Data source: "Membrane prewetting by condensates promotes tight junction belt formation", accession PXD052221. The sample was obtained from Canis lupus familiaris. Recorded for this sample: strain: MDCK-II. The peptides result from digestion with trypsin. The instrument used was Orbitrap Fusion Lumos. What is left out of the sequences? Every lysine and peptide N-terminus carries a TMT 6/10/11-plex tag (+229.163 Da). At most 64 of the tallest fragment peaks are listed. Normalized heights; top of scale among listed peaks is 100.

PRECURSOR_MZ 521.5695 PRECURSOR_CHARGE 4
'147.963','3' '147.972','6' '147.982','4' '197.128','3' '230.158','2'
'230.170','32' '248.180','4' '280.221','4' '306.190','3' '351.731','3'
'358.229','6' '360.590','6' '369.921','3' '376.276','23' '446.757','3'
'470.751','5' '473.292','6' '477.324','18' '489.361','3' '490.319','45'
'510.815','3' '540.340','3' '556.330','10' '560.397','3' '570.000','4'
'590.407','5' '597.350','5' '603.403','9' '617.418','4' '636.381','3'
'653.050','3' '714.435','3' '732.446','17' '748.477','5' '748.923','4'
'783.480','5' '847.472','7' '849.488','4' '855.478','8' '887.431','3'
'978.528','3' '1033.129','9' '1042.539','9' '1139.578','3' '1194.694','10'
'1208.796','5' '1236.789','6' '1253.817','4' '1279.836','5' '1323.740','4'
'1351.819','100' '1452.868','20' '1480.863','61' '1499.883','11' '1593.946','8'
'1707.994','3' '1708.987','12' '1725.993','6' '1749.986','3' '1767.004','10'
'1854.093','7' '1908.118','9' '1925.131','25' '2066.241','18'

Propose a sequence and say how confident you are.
{"KKYEDEINK": "99%"}

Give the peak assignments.
230.170 (whole tag); 369.921 (b_3+++); 376.276 (y_1); 473.292 (y_2-NH3); 490.319 (y_2); 570.000 (b_8+++); 603.403 (y_3); 714.435 (y_4-H2O); 732.446 (y_4); 748.923 (y_8++); 847.472 (y_5); 1139.578 (y_7); 1208.796 (a_4); 1236.789 (b_4); 1351.819 (b_5); 1452.868 (a_6); 1480.863 (b_6); 1593.946 (b_7); 1707.994 (b_8)

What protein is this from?
Keratin, type II cytoskeletal 2 epidermal (KRT2, Q6EIZ1), residues 278 to 286; number of other genes with the same peptide: 6.